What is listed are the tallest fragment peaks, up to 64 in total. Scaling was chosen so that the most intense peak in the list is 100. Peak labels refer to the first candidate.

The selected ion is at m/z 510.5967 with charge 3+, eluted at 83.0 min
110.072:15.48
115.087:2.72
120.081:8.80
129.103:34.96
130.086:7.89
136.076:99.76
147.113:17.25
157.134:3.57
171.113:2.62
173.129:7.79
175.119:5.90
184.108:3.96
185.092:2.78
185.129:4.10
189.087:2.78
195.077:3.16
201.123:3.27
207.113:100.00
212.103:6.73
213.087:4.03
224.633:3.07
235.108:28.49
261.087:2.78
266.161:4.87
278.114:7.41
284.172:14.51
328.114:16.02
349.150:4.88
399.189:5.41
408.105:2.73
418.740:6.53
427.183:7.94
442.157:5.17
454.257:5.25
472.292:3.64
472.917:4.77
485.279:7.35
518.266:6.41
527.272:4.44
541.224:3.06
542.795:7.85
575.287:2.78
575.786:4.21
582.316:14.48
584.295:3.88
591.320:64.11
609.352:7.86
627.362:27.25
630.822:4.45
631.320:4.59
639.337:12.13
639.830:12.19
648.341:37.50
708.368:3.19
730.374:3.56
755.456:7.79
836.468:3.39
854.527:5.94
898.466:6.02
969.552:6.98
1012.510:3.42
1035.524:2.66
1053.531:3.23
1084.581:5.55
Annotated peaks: imm H 110.07, imm F 120.08, y1-H2O 129.10, y1-NH3 130.09, imm Y 136.08, y1 147.11, internal NP-CO 184.11, internal PD-CO 185.09, a2 207.11, internal NP 212.10, internal PD 213.09, b2 235.11, y2-H2O 266.16, internal YN 278.11, y2 284.17, internal PDD 328.11, b3 349.15, internal PDDV 427.18, internal NPDD 442.16, internal VKPF 472.29, y8++ 485.28, y9++ 542.80, y10-H2O++ 582.32, y10++ 591.32, y5 627.36, y11-H2O++ 639.34, y11-NH3++ 639.83, y11++ 648.34, y6 755.46, y7 854.53, y8 969.55, y9 1084.58
ID: AYNPDDVKPFVHK
Match confidence: 0.99
Runners-up: none close
Chemical formula: C71H104N18O20
Calculated monoisotopic mass: 1528.7674 Da
Error: +0.6 ppm
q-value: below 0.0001
From protein: Tubulin-specific chaperone D (Tbcd, Q9VQ78)
Precursor neutral mass: 1528.768 Da
Order taken from the database: A1-Y2, P9-V11

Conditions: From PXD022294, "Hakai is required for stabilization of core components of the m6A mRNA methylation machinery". The sample is from Drosophila melanogaster. Conditions of this sample: strain: S2R+; material: cells; genotype: control knockdown (lacZ dsRNA). The protease here was trypsin. Measured on Q Exactive Plus (HCD).